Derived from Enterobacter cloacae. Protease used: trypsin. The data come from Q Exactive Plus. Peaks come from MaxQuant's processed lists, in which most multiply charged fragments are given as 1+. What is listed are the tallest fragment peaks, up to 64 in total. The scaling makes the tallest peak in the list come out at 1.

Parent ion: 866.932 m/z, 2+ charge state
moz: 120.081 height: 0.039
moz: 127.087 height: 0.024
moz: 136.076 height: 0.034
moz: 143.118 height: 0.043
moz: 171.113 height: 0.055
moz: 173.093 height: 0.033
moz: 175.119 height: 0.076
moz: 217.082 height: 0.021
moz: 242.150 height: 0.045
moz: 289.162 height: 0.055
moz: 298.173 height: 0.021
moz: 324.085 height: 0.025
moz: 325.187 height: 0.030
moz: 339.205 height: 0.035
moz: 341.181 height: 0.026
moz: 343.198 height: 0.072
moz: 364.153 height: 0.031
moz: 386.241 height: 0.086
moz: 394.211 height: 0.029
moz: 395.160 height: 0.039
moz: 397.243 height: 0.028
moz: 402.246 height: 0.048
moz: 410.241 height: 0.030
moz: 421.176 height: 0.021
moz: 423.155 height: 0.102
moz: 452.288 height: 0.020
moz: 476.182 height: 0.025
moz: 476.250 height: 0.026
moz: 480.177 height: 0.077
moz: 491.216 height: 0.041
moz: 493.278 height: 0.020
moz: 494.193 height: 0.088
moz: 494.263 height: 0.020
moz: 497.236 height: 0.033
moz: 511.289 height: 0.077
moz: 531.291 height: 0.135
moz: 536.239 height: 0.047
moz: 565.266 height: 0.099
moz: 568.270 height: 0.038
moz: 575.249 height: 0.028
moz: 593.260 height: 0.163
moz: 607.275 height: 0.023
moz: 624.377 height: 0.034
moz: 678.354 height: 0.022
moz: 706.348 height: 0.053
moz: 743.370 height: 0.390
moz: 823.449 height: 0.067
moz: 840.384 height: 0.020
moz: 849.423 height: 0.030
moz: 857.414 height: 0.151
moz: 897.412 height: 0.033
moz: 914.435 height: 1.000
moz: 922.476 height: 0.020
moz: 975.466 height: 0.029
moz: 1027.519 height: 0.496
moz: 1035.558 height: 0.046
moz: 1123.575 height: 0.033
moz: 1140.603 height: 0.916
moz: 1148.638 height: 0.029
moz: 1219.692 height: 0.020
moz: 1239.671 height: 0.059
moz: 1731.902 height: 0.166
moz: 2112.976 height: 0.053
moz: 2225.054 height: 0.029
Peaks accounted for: {"175.119": "y1", "289.162": "y2", "402.246": "y3", "531.291": "y4", "743.370": "y6", "857.414": "y7", "914.435": "y8", "1027.519": "y9", "1140.603": "y10", "1239.671": "y11", "171.113": "b2", "242.150": "b3", "343.198": "b4", "494.193": "b5", "593.260": "b6", "706.348": "b7", "840.384": "y7-NH3", "897.412": "y8-NH3", "1123.575": "y10-NH3", "325.187": "b4-H2O", "476.182": "b5-H2O", "575.249": "b6-H2O", "143.118": "a2", "565.266": "a6", "678.354": "a7", "173.093": "int(AT)", "324.085": "int(ATC(+47.98))", "364.153": "int(C(+47.98)VL)", "423.155": "int(ATC(+47.98)V)"}
Top hit: GIATC(+47.98)VLLGNPDEINR (90%)
Mods: trioxidation on C5 | Molecular formula: C71H121N21O27S | Monoisotopic mass: 1731.8461 Da | Matched intensity: 76% | Neutral mass: 1731.849 Da